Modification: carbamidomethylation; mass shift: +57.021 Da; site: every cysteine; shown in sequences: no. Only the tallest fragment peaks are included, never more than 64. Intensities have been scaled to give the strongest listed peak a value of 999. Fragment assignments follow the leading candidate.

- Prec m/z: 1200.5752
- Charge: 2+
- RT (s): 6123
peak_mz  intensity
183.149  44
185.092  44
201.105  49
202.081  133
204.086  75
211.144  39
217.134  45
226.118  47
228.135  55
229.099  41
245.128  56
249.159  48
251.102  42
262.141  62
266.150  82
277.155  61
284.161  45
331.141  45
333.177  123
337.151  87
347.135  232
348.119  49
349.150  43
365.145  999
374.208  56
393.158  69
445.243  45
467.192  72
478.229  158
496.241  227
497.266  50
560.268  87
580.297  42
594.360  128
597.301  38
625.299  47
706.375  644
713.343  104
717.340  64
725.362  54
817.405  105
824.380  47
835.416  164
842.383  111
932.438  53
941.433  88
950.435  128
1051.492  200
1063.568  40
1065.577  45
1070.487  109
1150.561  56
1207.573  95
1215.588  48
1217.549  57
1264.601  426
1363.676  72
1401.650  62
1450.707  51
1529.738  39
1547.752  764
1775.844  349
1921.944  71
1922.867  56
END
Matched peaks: y2+ 262.141, y3+ 333.177, y4+ 496.241, y6+ 706.375, y7+ 835.416, y9+ 1051.492, y10+ 1150.561, y11+ 1207.573, y12+ 1264.601, y13+ 1363.676, y15+ 1547.752, y17+ 1775.844, b2+ 202.081, b3+ 365.145, b4+ 478.229, b5+ 625.299, b8+ 950.435, b14+ 1450.707, y7-H2O+ 817.405, y14-NH3++ 717.340, y15-H2O+ 1529.738, b3-H2O+ 347.135, b3-NH3+ 348.119, b8-H2O+ 932.438, a3+ 337.151, a5+ 597.301, PI-CO internal 183.149, PS internal 185.092, PM-CO internal 201.105, PI internal 211.144, FP-CO internal 217.134, PM internal 229.099, FP internal 245.128, YI-CO internal 249.159, SY internal 251.102, PSV-H2O internal 266.150, YI internal 277.155, PSV internal 284.161, PIY internal 374.208, PIYA internal 445.243, PIYAD internal 560.268
Proposed peptides:
* NSYIFPMPSVGGVTDEPIYADK	high, 99%
PTMs: none
Formula: C109H162N24O35S
Matched intensity: 80%
Observed mass: 2399.136 Da

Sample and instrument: Experimental condition: organism: Cuerna striata; material: spermatostyles (pooled from several males); extract: SDS-PAGE gel slice, in-gel tryptic digest; fraction: gel slice 2. Proteolysis was carried out with trypsin. Instrument of acquisition: Orbitrap Fusion Lumos.